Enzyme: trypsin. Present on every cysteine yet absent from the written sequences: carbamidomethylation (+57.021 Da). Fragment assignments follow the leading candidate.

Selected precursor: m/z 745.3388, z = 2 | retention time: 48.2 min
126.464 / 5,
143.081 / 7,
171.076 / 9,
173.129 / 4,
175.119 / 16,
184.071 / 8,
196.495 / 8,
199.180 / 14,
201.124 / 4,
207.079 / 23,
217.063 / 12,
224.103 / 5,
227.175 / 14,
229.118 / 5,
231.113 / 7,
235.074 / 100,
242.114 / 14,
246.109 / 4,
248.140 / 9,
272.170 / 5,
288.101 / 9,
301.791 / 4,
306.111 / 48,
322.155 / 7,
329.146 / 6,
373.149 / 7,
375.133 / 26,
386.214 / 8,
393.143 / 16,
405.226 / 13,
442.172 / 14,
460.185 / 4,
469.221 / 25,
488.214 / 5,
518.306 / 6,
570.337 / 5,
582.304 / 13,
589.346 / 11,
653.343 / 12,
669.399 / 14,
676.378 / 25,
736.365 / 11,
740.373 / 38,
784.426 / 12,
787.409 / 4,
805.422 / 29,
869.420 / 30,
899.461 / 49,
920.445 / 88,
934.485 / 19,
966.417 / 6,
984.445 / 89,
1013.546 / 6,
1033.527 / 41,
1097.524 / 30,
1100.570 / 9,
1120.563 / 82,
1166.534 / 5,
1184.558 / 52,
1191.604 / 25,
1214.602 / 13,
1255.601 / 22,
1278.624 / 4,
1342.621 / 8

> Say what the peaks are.
y1 (175.119) | y2 (322.155) | y3 (469.221) | y4 (582.304) | y5 (653.343) | y6 (740.373) | y7 (869.420) | y8 (984.445) | y9 (1097.524) | y10 (1184.558) | y11 (1255.601) | y12 (1342.621) | b2 (235.074) | b3 (306.111) | b4 (393.143) | y3-CH4SO (405.226) | y4-CH4SO (518.306) | y5-CH4SO (589.346) | y6-CH4SO (676.378) | y7-CH4SO (805.422) | y8-CH4SO (920.445) | y9-CH4SO (1033.527) | y10-CH4SO (1120.563) | y11-CH4SO (1191.604) | y12-CH4SO (1278.624) | b2-CH4SO (171.076) | b2-H2O (217.063) | b3-CH4SO (242.114) | b3-H2O (288.101) | b4-CH4SO (329.146) | b4-H2O (375.133) | b5-H2O (488.214) | a2 (207.079) | internal SI-CO (173.129) | internal SI (201.124) | internal ID (229.118) | internal SAS (246.109)

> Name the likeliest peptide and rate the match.
M[Oxidation]SASIDESAIFM[Oxidation]R
Conf.: high

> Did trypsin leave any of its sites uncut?
Count: 0.